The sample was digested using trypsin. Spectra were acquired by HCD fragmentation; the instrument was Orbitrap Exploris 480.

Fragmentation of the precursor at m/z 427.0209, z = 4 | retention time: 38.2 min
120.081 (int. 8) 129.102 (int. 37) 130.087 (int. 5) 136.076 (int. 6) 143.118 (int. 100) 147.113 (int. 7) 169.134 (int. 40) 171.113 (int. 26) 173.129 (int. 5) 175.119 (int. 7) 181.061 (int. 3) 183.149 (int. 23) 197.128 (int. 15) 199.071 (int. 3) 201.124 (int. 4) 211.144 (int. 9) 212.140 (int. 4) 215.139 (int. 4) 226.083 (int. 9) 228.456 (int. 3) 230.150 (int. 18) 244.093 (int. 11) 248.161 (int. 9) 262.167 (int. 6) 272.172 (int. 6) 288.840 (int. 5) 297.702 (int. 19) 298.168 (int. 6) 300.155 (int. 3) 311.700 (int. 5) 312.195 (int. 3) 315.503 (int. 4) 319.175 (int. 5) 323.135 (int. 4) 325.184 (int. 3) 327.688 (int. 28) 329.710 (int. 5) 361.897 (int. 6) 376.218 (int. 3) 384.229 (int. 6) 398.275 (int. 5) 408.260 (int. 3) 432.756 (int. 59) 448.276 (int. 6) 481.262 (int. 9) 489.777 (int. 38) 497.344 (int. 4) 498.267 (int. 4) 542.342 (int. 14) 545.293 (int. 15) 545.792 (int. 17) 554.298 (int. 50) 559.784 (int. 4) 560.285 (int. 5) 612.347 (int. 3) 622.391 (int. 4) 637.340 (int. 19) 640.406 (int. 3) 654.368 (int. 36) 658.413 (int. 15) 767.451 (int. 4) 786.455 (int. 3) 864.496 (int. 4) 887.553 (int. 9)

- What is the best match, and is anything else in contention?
  PVTKPVPVTKPITVTK
Confidence: secure

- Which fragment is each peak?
  * 129.102 = y1-H2O
* 130.087 = y1-NH3
* 147.113 = y1
* 169.134 = a2
* 197.128 = b2
* 230.150 = y2-H2O
* 248.161 = y2
* 262.167 = b5++
* 311.700 = b6++
* 329.710 = y6++
* 361.897 = y10+++
* 408.260 = b4-H2O
* 448.276 = y4
* 542.342 = y10++
* 622.391 = b6
* 640.406 = y12++
* 658.413 = y6
* 887.553 = y8

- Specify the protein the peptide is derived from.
  Zinc finger protein 512B (ZNF512B, Q96KM6), residues 265 to 280.

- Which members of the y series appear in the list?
  y1, y2, y4, y6, y8, y10 and y12.

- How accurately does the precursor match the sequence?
  Using the theoretical m/z of 427.0210, one obtains an error of -0.3 ppm.